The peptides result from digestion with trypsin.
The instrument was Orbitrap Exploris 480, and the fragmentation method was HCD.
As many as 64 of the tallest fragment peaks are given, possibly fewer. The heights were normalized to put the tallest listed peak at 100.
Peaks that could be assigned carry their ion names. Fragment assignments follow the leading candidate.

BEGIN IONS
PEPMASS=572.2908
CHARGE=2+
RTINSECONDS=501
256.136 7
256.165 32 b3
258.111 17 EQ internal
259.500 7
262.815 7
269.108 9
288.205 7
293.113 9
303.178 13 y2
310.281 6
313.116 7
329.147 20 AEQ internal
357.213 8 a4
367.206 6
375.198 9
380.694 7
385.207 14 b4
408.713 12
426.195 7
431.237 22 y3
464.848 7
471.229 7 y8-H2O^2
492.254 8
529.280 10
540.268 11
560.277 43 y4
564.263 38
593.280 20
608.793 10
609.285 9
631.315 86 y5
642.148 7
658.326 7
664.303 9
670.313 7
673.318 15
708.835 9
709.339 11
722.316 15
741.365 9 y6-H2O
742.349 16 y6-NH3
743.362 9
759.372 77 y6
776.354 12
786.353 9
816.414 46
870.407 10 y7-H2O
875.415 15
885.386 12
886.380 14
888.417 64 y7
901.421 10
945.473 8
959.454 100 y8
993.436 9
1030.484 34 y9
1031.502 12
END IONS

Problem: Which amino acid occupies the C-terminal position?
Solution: Arginine (R)

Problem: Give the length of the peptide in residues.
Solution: Its length is 10 residues.

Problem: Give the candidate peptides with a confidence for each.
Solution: LAAEQAEQQR
Match confidence: firm

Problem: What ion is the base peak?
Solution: The peak at m/z 959.454 is y8: the last 8 residues (AEQAEQQR), charge 1+.